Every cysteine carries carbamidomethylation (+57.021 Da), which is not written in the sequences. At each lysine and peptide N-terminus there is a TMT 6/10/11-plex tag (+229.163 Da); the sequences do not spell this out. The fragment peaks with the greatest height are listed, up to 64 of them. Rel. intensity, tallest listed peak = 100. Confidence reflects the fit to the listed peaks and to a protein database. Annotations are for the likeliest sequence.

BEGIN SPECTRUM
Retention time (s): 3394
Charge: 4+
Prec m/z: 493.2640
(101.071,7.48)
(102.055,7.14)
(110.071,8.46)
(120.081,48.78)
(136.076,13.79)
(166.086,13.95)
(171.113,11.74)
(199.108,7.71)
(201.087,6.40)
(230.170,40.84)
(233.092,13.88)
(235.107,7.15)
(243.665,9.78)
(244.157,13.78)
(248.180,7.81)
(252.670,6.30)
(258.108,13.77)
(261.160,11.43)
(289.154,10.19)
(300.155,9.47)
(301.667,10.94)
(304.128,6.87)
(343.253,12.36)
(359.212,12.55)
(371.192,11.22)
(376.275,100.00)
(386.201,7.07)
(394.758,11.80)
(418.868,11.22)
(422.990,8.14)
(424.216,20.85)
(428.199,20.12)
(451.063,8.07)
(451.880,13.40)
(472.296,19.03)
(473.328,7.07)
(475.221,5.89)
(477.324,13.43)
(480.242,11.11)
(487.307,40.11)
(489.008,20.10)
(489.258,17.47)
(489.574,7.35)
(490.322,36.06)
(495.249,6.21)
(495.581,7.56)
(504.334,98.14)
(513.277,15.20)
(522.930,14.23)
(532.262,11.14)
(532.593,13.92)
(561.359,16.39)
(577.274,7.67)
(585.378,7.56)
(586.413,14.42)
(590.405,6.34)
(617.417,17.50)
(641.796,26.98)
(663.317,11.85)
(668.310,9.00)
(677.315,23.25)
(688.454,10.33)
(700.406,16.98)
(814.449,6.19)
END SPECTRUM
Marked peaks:
101.071 Q immonium
102.055 E immonium
230.170 whole tag
244.157 y2-NH3++
252.670 y2++
359.212 b1
376.275 y1
472.296 b2
487.307 y2-NH3
489.008 precursor-NH3++++
489.258 precursor-NH3++++ iso1
504.334 y2
513.277 y7++
585.378 b3
617.417 y3
688.454 y4
700.406 b4
814.449 b5
Possible peptides:
  ELLDNMLGEALQK with a calcium ion in place of two protons (+37.947 Da) (unlocalised): 90%
Protein match: RNA polymerase-binding transcription factor DksA (dksA, A0ABX6NFQ3) | Organism: Oceanidesulfovibrio marinus | Measured neutral mass: 1969.027 Da

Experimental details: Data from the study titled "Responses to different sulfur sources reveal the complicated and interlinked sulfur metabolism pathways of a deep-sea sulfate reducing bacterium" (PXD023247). Species: Oceanidesulfovibrio marinus. Conditions of this sample: run type: fraction series; strain: CS1; material: cells. enzyme=trypsin. Spectra were recorded on Q Exactive Plus using HCD fragmentation.